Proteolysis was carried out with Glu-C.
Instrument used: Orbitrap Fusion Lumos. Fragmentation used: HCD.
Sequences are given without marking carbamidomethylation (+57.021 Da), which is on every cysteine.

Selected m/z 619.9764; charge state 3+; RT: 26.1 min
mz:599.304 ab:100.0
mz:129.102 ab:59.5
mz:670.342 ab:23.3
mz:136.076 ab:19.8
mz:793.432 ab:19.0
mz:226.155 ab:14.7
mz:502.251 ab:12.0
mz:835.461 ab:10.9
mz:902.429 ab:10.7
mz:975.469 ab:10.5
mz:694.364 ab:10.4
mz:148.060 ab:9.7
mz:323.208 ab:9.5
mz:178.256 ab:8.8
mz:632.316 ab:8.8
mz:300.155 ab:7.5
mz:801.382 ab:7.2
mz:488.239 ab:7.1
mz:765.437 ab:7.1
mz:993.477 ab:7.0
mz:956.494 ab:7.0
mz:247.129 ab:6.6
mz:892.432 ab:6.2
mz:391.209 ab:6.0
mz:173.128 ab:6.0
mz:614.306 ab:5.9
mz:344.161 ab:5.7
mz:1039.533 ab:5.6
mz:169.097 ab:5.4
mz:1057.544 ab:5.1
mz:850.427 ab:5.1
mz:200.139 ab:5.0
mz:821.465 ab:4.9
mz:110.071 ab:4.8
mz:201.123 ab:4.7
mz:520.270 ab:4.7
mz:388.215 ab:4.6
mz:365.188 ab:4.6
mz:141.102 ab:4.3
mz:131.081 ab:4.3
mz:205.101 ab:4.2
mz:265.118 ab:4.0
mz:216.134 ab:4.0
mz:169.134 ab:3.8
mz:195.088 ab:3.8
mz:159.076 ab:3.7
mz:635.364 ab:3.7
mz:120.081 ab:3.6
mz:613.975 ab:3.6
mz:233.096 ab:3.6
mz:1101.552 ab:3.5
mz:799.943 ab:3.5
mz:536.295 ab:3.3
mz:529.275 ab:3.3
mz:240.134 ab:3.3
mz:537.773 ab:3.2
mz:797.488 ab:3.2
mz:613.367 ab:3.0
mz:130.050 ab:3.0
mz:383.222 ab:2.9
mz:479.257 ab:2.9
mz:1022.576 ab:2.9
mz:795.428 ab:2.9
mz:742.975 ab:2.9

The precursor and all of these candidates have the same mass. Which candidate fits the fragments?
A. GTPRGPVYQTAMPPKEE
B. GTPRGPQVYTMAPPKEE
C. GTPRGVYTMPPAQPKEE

Choose B, GTPRGPQVYTMAPPKEE. Series b and y, matched ions: 11 for A, 14 for B and 4 for C.

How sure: almost certain
Fragment assignments: 130.050 is y1-H2O; 131.081 is a2; 136.076 is Y immonium; 141.102 is internal AP-CO; 148.060 is y1; 159.076 is b2; 169.097 is internal AP; 205.101 is internal TM-CO; 226.155 is internal PK; 233.096 is internal TM; 265.118 is internal YT; 300.155 is y5²⁺; 323.208 is internal PPK; 388.215 is b8-H2O²⁺; 502.251 is y4; 520.270 is b10-H2O²⁺; 529.275 is b10²⁺; 536.295 is internal PRGPQ; 599.304 is y5; 613.975 is p-H2O³⁺; 614.306 is p-NH3³⁺; 635.364 is internal PRGPQV; 670.342 is y6; 694.364 is b7; 765.437 is a8; 793.432 is b8; 801.382 is y7; 850.427 is y15²⁺; 892.432 is y16-NH3²⁺; 902.429 is y8; 956.494 is b9; 1039.533 is b10-H2O; 1057.544 is b10